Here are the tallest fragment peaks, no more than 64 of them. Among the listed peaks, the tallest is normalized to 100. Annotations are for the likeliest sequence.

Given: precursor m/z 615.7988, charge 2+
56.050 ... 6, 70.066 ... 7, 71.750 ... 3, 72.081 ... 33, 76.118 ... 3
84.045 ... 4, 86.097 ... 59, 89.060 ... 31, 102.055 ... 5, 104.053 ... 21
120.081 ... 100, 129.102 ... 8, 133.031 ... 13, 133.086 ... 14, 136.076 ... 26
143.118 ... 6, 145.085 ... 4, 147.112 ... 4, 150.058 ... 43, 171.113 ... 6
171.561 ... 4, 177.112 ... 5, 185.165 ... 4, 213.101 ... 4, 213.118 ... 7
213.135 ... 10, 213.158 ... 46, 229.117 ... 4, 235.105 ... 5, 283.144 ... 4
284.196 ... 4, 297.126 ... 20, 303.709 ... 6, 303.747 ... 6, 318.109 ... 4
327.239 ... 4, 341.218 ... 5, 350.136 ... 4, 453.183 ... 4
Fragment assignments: 150.058 is y1 +M, 297.126 is y2 +F, 171.113 is b2 +VA, 284.196 is b3 +L, 341.218 is b4 +G, 143.118 is a2, 235.105 is int AY, 318.109 is int MDA, 350.136 is int DAY, 72.081 is immonium V, 86.097 is immonium L/I, 104.053 is immonium M, 120.081 is immonium F, 136.076 is immonium Y
Proposed peptides:
1. VALGIMDAYFM: very strong
Modifications: none | Elemental formula: C57H87N11O15S2 | Calculated monoisotopic mass: 1229.5825 Da | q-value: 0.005 | Measured neutral mass: 1229.583 Da

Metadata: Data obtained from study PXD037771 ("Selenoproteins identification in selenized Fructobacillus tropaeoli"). Sample: Fructobacillus tropaeoli. Recorded for this sample: strain: CRL 2034; material: cell-free extract; medium: MRSf; time: 24 h growth; extract: size-exclusion chromatography selenium peak fraction, trypsin digest. Cleaved with trypsin. Mass spectrometer: Q Exactive HF. Fragmentation method: HCD.